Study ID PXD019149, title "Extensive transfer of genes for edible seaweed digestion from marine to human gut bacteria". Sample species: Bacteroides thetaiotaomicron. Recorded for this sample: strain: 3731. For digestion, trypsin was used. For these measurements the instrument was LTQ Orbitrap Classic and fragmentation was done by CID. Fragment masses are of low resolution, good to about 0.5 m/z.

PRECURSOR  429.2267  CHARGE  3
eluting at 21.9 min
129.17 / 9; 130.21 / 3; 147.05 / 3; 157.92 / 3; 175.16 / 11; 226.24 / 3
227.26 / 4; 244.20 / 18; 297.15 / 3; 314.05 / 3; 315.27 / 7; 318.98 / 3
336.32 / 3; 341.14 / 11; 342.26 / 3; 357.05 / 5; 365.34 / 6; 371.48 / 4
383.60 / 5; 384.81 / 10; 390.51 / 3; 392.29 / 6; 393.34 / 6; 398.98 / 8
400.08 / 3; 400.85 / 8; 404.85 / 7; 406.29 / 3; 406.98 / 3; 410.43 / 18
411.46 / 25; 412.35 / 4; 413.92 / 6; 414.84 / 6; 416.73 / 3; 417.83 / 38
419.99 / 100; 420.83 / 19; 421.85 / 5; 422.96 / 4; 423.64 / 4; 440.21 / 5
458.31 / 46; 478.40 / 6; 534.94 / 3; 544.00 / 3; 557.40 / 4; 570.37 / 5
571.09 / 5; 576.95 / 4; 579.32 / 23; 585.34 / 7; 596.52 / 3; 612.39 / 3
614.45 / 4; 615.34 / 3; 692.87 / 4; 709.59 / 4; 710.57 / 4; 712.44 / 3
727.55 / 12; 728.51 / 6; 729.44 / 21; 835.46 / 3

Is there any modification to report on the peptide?
Nope.

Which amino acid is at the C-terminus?
K, that is, lysine.

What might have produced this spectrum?
KAMIGNNVSHSK
Match confidence: 99%
Competing matches: none in contention

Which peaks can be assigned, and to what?
129.17 (y1-H2O), 147.05 (y1), 336.32 (y6 2+), 458.31 (y4 or b9 2+), 478.40 (y9 2+), 557.40 (y5), 579.32 (y11 2+), 729.44 (b7)

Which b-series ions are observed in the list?
b7.

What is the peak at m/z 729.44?
m/z 729.44 corresponds to b7, i.e. the first 7 residues (KAMIGNN), charge 1+.

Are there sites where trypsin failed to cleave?
missed=1; after K1.